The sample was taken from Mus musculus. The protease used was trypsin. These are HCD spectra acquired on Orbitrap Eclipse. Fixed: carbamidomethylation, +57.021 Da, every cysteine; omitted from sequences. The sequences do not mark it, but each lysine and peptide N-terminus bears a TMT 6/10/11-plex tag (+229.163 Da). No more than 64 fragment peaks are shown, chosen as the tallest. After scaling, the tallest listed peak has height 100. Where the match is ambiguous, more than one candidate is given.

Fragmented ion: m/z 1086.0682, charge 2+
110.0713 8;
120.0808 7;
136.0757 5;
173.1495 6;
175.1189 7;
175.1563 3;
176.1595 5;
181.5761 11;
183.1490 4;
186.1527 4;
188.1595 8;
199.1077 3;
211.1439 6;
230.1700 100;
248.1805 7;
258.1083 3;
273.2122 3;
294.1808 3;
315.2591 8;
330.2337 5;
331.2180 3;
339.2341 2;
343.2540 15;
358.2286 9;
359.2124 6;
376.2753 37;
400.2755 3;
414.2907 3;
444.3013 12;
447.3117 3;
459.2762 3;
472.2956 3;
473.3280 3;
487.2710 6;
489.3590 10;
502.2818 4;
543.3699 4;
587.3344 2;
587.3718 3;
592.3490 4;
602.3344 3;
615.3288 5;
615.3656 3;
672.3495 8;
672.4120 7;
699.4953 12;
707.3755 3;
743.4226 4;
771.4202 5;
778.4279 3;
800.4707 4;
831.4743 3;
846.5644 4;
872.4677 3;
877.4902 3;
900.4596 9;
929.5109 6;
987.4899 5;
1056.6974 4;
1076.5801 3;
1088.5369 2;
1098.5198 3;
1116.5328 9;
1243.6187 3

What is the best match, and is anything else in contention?
LTVEQEFMSGIDTDK (very strong)

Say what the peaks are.
imm(F) at 120.0808, cleaved tag at 230.1700, a1 at 315.2591, b1 at 343.2540, y1 at 376.2753, b2 at 444.3013, b3 at 543.3699, y3 at 592.3490, b4 at 672.4120, y4 at 707.3755, b5 at 800.4707, b6 at 929.5109, b7 at 1076.5801